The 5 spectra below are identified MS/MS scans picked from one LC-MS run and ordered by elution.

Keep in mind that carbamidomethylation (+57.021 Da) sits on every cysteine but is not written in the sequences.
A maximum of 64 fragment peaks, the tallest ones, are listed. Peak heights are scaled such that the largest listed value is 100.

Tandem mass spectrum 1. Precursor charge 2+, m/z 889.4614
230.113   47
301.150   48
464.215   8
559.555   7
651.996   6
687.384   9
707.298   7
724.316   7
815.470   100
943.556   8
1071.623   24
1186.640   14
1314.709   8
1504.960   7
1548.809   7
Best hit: TQAYQDQKPGTSGLRK - highly likely
Chemical formula: C75H124N24O26 | Protein match: Phosphoglucomutase-1 (PGM1, P36871) | Observed mass: 1776.908 Da
Annotated peaks: 230.113 is b(2) | 301.150 is b(3) | 464.215 is b(4) | 707.298 is b(6) | 815.470 is y(8) | 1071.623 is y(10) | 1186.640 is y(11) | 1314.709 is y(12) | 1548.809 is y(14)

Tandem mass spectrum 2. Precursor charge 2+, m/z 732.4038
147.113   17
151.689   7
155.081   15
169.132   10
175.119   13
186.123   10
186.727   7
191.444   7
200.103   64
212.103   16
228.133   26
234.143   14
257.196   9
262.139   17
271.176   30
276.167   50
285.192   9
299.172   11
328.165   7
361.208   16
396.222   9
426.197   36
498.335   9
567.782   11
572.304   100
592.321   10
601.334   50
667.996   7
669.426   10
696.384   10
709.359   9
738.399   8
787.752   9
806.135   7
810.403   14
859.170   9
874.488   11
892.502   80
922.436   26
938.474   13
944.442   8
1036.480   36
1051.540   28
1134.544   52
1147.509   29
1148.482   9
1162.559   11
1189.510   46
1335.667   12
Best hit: KGVQLQTHPNVDK - almost certain
Chemical formula: C63H106N20O20 | Protein match: Coatomer subunit delta (ARCN1, P48444) | Observed mass: 1462.793 Da
Annotated peaks: 147.113 is y(1) | 186.123 is b(2) | 257.196 is a(3) | 262.139 is y(2) | 285.192 is b(3) | 361.208 is y(3) | 396.222 is b(4)-NH3 | 426.197 is int PNVD | 572.304 is y(5) | 709.359 is y(6) | 810.403 is y(7) | 874.488 is b(8)-H2O | 892.502 is b(8) | 938.474 is y(8) | 1051.540 is y(9)

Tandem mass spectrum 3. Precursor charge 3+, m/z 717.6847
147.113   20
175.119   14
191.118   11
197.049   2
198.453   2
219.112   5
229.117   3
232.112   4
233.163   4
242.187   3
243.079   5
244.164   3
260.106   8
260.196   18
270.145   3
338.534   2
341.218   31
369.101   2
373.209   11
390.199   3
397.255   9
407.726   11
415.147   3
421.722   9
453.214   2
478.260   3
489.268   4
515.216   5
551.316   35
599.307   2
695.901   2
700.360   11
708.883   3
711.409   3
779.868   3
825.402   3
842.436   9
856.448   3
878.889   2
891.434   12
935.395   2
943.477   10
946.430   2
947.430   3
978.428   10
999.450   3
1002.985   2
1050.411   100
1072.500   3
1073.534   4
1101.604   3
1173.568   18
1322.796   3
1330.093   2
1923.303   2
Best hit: FADSDQDRDPHRLNSHLK - highly likely
Chemical formula: C90H139N31O31 | Protein match: Caveolin-2 (CAV2, P51636) | Observed mass: 2150.032 Da
Annotated peaks: 147.113 is y(1) | 191.118 is a(2) | 219.112 is b(2) | 242.187 is y(2)-H2O | 260.196 is y(2) | 397.255 is y(3) | 515.216 is int DQDR | 551.316 is y(9)^2 | 711.409 is y(6) | 935.395 is b(8) | 946.430 is b(16)^2 | 1050.411 is b(9)

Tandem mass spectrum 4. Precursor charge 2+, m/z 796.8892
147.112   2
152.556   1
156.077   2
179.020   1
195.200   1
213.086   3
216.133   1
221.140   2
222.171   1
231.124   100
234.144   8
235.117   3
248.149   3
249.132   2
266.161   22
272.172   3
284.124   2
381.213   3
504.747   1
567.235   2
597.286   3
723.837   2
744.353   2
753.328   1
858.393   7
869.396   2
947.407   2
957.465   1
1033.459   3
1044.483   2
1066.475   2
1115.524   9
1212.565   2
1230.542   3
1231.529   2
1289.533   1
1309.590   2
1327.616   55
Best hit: KHPDASVNFSEFSK - almost certain
Chemical formula: C71H105N19O23 | Protein match: High mobility group protein B1 (HMGB1, P09429) | Observed mass: 1591.764 Da
Annotated peaks: 147.112 is y(1) | 213.086 is int PD | 216.133 is y(2)-H2O | 234.144 is y(2) | 235.117 is int HP | 248.149 is b(2)-H2O | 249.132 is b(2)-NH3 | 266.161 is b(2) | 284.124 is int PDA | 381.213 is y(3) | 597.286 is y(5) | 723.837 is b(13)^2 | 744.353 is y(6) | 858.393 is y(7) | 957.465 is y(8) | 1044.483 is y(9) | 1115.524 is y(10) | 1212.565 is b(11) | 1309.590 is y(12)-H2O | 1327.616 is y(12)

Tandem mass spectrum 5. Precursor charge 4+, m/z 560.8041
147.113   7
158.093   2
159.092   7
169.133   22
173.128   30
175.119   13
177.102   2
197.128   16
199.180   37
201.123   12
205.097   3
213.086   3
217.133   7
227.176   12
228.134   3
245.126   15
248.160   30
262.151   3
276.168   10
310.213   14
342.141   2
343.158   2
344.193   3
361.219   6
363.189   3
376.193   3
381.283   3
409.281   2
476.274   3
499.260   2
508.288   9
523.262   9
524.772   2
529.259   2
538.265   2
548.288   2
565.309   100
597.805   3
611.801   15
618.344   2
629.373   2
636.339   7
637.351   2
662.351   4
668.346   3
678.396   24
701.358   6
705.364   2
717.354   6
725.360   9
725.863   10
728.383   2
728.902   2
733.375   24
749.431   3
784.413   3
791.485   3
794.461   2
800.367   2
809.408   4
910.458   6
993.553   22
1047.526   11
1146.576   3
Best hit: DLRNPHPSSAFLNLIGFVSR - almost certain
Chemical formula: C101H158N30O28 | Protein match: Biliverdin reductase A (BLVRA, P53004) | Observed mass: 2239.187 Da
Annotated peaks: 158.093 is y(1)-NH3 | 175.119 is y(1) | 177.102 is int GF-CO | 199.180 is int LI-CO | 201.123 is a(2) | 205.097 is int GF | 227.176 is int LI | 228.134 is int LN | 245.126 is b(6)^3 | 262.151 is y(2) | 343.158 is int PSSA | 344.193 is y(3)-NH3 | 361.219 is y(3) | 499.260 is b(4) | 508.288 is y(4) | 529.259 is b(10)-H2O^2 | 538.265 is b(10)^2 | 548.288 is y(5)-NH3 | 565.309 is y(5) | 611.801 is b(11)^2 | 668.346 is b(12)^2 | 678.396 is y(6) | 725.360 is b(13)^2 | 725.863 is b(13)^2 13C | 733.375 is b(6) | 791.485 is y(7)

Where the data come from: The sample was obtained from Homo sapiens. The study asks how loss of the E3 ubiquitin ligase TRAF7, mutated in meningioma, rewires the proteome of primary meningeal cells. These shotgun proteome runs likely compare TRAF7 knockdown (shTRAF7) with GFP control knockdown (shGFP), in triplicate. Conditions of this sample: material: primary meningeal cells; extract: tryptic digest, total proteome. The proteins underwent trypsin digestion. Spectra were acquired on Q Exactive HF.